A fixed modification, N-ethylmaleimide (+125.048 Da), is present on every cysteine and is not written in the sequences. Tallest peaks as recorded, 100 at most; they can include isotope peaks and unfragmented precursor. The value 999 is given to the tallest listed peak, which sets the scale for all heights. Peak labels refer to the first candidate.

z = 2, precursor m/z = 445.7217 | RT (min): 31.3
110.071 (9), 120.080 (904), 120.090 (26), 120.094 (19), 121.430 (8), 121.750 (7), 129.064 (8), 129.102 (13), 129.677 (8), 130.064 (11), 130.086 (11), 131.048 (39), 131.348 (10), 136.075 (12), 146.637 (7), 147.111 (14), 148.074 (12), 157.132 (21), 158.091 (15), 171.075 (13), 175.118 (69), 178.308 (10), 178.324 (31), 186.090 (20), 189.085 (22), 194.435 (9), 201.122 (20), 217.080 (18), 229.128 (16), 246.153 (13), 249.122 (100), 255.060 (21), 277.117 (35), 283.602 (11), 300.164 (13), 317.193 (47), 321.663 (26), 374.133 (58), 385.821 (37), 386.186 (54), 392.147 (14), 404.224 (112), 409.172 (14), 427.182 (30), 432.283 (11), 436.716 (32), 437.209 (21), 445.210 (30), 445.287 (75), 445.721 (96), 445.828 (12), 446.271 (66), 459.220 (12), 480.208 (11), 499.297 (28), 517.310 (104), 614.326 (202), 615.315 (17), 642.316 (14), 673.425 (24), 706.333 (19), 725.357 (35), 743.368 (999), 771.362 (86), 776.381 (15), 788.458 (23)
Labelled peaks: 175.118 = y1 +R; 246.153 = y2 +A; 317.193 = y3 +A; 404.224 = y4 +S; 517.310 = y5 +I; 614.326 = y6 +D(-18.01); 743.368 = y7 +E; 277.117 = b2 +FE; 374.133 = b3 +D(-18.01); 158.091 = y1-17; 229.128 = y2-17; 300.164 = y3-17; 499.297 = y5-18; 725.357 = y7-18; 249.122 = a2; 436.716 = prec-18^2; 437.209 = prec-17^2; 445.721 = prec^2; 201.122 = int IS; 427.182 = int ED(-18.01)IS; 120.080 = imm F
Best match: FED(-18.01)ISAAR (strong)
Mods: dehydration on D3 | Calculated monoisotopic mass: 889.4294 Da | Explained intensity: 76% | Measured neutral mass: 889.429 Da | Residues the ladder does not order: none

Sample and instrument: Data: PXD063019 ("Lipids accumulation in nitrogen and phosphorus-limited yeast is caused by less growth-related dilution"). Species listed for the study: Yarrowia lipolytica and Rhodotorula toruloides. Experimental condition: strain: IFO0880; material: cells; method: label-free data-dependent acquisition, Orbitrap Fusion Lumos. The protease used was trypsin. Fragmented using HCD.